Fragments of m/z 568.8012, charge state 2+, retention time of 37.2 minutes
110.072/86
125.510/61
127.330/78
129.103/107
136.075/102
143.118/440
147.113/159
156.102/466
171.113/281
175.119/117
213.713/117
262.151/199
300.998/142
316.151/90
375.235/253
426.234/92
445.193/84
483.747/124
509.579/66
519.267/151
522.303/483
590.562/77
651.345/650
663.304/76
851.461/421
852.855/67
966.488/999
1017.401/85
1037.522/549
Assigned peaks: y1 +R (175.119), y2 +S (262.151), y3 +L (375.235), y4 +F (522.303), y5 +E (651.345), y6 +K[Lactyl] (851.461), y6++ (426.234), y7 +D (966.488), y7++ (483.747), y8 +A (1037.522), y8++ (519.267), b2 +VA (171.113), a2 (143.118), internal DK[Lactyl] (316.151), internal DK[Lactyl]E (445.193)
Possible identities:
* VADK[Lactyl]EFLSR (0.75)
Measured neutral mass: 1135.588 Da

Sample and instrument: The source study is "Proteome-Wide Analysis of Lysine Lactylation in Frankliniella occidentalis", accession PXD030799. The sample is from Frankliniella sp. BIOUG14947-G11. Sample details: material: whole insect; extract: anti-lactyllysine immunoaffinity enrichment. Protein digestion was performed with trypsin. Instrument = Q Exactive HF; fragmentation = HCD.